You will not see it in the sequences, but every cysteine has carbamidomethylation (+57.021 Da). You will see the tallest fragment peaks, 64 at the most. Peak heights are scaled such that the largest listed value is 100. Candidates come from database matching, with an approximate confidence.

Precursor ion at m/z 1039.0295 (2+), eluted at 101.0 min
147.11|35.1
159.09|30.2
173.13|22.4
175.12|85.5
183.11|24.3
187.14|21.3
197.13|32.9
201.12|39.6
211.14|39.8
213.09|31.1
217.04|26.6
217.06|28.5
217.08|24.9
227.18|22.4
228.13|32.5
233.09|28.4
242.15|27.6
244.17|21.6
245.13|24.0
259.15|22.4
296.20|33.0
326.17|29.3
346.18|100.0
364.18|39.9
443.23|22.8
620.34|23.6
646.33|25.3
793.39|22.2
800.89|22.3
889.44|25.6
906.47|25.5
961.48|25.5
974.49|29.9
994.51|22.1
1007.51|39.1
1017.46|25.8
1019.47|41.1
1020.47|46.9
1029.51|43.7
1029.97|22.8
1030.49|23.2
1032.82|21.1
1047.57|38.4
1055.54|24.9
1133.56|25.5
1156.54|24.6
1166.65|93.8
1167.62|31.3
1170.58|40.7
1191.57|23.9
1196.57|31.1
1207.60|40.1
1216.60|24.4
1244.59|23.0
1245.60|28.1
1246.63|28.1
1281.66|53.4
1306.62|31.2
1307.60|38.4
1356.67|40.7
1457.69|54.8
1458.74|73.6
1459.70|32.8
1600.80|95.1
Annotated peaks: 147.11 (y_1), 646.33 (y_5), 793.39 (y_6), 906.47 (y_7), 1007.51 (y_8), 1170.58 (y_9), 1356.67 (y_10), 1600.80 (y_12), 800.89 (y_12^2), 364.18 (b_3), 889.44 (y_7-NH3), 233.09 (b_2-H2O), 346.18 (b_3-H2O), 1030.49 (parent-NH3^2), 159.09 (immonium W)
Proposed peptide: YSLLPFWYTLFYQAHK
Estimated confidence: high
Backbone bonds with an ion: 9 of 15
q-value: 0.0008

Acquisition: Organism(s): Mus musculus. The sample: strain: C57BL/6; material: jejunum enterocytes. The digestion used trypsin. Fragmentation by HCD.